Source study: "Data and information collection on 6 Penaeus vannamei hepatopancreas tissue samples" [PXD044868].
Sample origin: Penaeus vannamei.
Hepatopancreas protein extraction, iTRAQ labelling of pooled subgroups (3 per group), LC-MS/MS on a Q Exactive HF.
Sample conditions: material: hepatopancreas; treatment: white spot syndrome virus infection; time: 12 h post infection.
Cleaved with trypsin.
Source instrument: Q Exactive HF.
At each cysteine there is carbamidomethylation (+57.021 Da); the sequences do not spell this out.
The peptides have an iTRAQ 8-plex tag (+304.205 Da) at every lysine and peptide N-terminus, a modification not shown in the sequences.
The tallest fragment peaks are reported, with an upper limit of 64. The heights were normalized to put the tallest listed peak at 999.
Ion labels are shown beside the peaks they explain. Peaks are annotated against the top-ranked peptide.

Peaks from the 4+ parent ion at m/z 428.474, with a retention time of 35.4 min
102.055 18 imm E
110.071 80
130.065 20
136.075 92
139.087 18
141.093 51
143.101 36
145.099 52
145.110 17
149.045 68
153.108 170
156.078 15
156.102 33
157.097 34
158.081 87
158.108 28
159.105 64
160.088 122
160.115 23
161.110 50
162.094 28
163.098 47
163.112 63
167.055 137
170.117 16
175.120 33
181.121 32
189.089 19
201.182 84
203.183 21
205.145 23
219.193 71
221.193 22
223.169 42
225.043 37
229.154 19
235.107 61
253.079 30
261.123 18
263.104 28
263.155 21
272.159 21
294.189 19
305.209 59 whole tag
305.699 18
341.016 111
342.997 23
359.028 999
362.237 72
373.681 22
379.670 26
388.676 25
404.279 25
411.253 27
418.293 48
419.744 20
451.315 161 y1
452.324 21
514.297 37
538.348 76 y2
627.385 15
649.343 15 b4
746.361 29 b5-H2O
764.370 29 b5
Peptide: GTGEDFDFSK - 90%
Modified residues: only the fixed ones | Molecular formula: C62[13C]14H115N17[15N]2O25 | Calculated monoisotopic mass: 1709.8722 Da | Intensity explained: 10% | Backbone bonds with an ion: 4 of 9 | Source protein: Rab GDP dissociation inhibitor (C7M84_002614, A0A3R7N6N6) | Position in protein: 405-414 | Precursor neutral mass: 1709.867 Da